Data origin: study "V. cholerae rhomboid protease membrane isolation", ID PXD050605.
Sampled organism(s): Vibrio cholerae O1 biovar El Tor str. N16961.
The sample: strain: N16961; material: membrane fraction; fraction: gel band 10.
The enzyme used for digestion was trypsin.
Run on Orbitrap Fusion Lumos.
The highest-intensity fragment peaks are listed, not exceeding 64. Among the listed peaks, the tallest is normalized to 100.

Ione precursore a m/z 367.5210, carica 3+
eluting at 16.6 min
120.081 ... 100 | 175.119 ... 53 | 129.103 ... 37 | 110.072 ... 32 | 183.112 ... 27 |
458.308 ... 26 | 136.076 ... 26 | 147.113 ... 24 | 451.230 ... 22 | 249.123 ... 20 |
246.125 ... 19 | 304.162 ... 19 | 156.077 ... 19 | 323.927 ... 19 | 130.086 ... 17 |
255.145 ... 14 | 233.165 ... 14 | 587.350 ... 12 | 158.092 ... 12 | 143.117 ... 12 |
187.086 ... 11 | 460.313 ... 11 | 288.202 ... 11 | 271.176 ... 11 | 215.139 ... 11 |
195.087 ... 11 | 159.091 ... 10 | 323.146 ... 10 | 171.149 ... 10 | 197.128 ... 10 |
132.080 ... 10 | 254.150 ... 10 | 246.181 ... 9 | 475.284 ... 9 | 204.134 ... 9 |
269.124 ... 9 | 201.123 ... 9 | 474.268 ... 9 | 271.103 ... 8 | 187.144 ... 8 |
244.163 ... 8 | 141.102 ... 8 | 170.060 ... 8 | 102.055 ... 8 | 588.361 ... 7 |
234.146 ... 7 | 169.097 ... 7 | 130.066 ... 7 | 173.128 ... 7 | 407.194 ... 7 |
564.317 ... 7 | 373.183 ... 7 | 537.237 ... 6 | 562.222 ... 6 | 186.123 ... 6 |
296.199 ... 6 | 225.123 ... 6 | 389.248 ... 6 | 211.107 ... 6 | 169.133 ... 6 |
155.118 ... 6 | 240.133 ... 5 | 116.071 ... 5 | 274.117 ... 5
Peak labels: 175.119 [y1+], 304.162 [y2+], 451.230 [y3+], 564.317 [y4+], 195.087 [b2+], 323.146 [b3+], 537.237 [b5+], 269.124 [b5++], 158.092 [y1-NH3+], 102.055 [imm(E)], 110.072 [imm(H)], 120.081 [imm(F)]
Proposed sequence: GHQVDLFER (confident, 99%)
Elemental formula: C48H73N15O15
Precursor error: +0.1 ppm
Matched intensity: 33%
Bond coverage: 6 of 8
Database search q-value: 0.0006
Protein: 2,4-dienoyl-CoA reductase (VC_1993, Q9KQK5)
Protein's organism: Vibrio cholerae
Precursor neutral mass: 1099.541 Da